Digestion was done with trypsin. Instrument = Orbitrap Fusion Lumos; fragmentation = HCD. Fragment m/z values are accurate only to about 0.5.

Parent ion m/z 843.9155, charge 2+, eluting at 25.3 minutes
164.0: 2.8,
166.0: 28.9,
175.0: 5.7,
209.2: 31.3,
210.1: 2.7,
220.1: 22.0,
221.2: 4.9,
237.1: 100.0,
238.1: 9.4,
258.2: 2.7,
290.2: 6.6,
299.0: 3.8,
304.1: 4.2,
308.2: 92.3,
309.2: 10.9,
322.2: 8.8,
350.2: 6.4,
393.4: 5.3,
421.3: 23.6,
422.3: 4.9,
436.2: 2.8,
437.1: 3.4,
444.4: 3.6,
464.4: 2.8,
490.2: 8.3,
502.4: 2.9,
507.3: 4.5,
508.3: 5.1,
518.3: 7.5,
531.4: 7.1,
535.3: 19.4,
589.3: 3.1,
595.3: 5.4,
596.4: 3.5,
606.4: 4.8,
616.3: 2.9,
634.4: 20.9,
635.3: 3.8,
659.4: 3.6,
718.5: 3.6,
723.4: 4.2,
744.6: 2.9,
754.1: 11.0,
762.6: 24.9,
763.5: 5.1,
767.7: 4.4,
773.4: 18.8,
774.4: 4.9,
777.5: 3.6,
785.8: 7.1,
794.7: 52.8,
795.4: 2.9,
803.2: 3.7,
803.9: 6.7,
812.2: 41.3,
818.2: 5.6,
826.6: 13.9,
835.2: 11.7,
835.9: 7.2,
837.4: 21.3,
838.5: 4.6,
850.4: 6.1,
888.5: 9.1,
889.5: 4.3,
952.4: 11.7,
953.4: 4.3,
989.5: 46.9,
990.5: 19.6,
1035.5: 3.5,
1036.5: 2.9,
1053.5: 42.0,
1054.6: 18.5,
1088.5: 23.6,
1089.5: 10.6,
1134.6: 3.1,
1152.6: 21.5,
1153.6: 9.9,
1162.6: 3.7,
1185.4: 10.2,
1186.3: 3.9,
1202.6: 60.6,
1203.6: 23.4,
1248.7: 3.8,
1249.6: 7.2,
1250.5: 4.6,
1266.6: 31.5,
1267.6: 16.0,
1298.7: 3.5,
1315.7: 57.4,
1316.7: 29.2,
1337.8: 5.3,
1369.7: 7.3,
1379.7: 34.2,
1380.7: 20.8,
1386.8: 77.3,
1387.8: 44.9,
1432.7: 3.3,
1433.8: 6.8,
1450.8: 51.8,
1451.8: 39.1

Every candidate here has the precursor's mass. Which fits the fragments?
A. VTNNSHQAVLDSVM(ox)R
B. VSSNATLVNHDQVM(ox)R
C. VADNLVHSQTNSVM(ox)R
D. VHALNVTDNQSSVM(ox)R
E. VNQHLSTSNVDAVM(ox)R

(D)
b and y ions matched to peaks: 7 for A, 6 for B, 7 for C, 19 for D and 5 for E.

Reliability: almost certain
Peak assignments: 175.0 y1, 322.2 y2, 508.3 y4, 595.3 y5, 723.4 y6, 837.4 y7, 952.4 y8, 1053.5 y9, 1152.6 y10, 1266.6 y11, 1379.7 y12, 1450.8 y13, 794.7 y14++, 237.1 b2, 308.2 b3, 535.3 b5, 634.4 b6, 850.4 b8, 304.1 y2-H2O, 490.2 y4-H2O, 1035.5 y9-H2O, 1134.6 y10-H2O, 1432.7 y13-H2O, 1433.8 y13-NH3, 290.2 b3-H2O, 518.3 b5-NH3, 718.5 b7-NH3, 1162.6 b11-NH3, 209.2 a2, 507.3 a5, 606.4 a6, 421.3 y3 or b4, 835.2 precursor-H2O++, 635.3 b6 isotope, 838.5 y7 isotope, 953.4 y8 isotope, 1054.6 y9 isotope, 1153.6 y10 isotope, 1267.6 y11 isotope, 1380.7 y12 isotope, 1451.8 y13 isotope